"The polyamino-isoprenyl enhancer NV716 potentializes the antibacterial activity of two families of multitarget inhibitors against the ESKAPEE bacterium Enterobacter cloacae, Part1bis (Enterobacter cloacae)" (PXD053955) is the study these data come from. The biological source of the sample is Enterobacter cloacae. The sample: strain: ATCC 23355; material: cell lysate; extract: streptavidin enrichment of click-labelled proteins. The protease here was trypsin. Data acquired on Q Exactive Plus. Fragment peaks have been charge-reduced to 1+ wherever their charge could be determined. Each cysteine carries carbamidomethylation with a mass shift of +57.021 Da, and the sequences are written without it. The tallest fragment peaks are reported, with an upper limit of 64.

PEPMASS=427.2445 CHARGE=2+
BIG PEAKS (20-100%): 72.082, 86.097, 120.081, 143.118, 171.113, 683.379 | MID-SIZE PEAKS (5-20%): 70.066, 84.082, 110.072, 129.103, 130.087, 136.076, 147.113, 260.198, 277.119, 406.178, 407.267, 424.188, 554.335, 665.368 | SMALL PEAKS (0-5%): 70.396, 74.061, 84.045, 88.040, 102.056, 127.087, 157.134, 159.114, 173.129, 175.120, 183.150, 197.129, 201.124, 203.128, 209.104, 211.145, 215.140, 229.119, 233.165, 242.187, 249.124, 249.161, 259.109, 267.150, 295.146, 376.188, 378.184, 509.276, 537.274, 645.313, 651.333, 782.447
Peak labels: y1 +K (147.113); y2 +L (260.198); y3 +F (407.267); y4 +F (554.335); y5 +E (683.379); y6 +V (782.447); b2 +AV (171.113); y1-H2O (129.103); y1-NH3 (130.087); y2-H2O (242.187); y5-H2O (665.368); a2 (143.118); internal VE-CO (201.124); internal VE (229.119); internal EF-CO (249.124); internal EF-H2O (259.109); internal FF-CO (267.150); internal EF (277.119); internal FF (295.146); internal VEF (376.188); internal EFF-H2O (406.178); internal EFF (424.188); internal EFFL (537.274); immonium V (72.082); immonium E-H2O (84.045); immonium K-NH3 (84.082); immonium L/I (86.097); immonium E (102.056); immonium F (120.081)
What it could be:
* AVEFFLK (prob. 99%)
Calculated monoisotopic mass: 852.4745 Da
Mass error: -0.1 ppm
Matched intensity: 87%
Bond coverage: 6 of 6
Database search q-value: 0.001
Neutral mass: 852.474 Da
Order not fixed by the main ion series: none